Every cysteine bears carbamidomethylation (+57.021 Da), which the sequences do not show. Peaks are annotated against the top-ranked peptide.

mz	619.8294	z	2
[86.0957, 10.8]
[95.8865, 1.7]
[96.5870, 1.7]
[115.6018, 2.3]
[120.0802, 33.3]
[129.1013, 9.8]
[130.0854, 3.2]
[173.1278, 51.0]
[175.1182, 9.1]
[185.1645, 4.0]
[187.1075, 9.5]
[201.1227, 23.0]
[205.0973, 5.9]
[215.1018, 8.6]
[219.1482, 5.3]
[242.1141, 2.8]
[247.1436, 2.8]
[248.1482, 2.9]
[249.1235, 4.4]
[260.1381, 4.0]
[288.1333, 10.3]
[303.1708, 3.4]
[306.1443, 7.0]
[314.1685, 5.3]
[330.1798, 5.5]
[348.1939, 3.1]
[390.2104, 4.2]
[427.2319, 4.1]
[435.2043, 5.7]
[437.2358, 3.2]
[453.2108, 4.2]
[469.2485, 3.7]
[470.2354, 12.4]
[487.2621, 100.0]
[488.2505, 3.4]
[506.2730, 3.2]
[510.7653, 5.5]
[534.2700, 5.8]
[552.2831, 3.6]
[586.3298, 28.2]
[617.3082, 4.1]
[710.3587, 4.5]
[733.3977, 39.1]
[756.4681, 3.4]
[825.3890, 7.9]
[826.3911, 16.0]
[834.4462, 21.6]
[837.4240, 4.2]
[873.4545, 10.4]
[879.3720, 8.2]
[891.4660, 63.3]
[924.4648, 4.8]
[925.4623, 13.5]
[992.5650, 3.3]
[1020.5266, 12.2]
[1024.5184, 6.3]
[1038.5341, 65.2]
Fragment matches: imm. L/I (86.10) | imm. F (120.08) | a2 (173.13) | y1 (175.12) | b2 (201.12) | internal FG (205.10) | internal FV-CO (219.15) | internal PGS (242.11) | internal FV (247.14) | internal TF (249.12) | internal FGT-H2O (288.13) | internal FGT (306.14) | b3-H2O (330.18) | b3 (348.19) | y4 (390.21) | y9-H2O++ (437.24) | internal FGTF (453.21) | y5-H2O (469.25) | y5-NH3 (470.24) | y5 (487.26) | b5-H2O (488.25) | y10-H2O++ (510.77) | y6 (586.33) | y7 (733.40) | y8 (834.45) | y9-H2O (873.45) | y9 (891.47) | y10-H2O (1020.53) | y10 (1038.53)
Candidate: SIFGTFVPGSAR
Chance of being right: 99%
Chemical formula: C57H87N15O16
Calculated monoisotopic mass: 1237.6455 Da
Intensity explained: 78%
Organism: Toxoplasma gondii
Precursor neutral mass: 1237.644 Da
Order taken from the database: S1-I2, G9-A11

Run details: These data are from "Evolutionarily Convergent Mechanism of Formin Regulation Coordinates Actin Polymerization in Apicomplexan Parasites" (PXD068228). The sample was sourced from Toxoplasma gondii ME49. The sample: strain: ME49; extract: in-gel tryptic digest. Proteolysis: trypsin. Mass spectrometer used: Orbitrap Eclipse.